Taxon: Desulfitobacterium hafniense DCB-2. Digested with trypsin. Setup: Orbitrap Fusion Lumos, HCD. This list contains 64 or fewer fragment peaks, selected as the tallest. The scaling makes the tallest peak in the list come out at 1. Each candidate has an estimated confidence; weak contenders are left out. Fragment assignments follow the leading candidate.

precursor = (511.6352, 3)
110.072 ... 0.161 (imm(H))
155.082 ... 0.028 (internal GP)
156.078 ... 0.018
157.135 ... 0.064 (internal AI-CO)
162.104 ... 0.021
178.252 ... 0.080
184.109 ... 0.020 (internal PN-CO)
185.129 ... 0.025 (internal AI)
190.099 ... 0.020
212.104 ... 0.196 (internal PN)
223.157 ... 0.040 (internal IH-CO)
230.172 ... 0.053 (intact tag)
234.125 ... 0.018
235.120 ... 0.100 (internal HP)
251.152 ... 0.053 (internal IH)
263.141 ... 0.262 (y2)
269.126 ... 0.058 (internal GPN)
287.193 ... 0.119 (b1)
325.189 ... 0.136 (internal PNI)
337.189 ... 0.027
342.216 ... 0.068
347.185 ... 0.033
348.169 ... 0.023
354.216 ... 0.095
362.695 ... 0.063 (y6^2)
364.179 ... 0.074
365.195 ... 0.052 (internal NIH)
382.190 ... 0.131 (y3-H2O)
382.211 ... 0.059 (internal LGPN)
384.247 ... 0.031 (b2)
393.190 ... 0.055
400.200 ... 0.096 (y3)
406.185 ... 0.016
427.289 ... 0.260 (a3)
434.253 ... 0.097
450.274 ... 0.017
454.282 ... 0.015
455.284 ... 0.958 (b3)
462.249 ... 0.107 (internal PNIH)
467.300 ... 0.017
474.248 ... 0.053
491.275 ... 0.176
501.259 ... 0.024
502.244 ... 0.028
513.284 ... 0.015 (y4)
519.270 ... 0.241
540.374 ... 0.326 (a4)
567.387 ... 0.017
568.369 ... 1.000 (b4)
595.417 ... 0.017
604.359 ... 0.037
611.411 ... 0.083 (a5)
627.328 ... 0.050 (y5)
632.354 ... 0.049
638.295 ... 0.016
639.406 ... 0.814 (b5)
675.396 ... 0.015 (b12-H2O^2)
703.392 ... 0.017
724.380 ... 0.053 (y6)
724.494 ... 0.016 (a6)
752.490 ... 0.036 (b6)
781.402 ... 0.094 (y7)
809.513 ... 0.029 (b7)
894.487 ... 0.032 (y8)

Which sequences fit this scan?
(+229.16)-GPAIALGPNIHPF [0.99]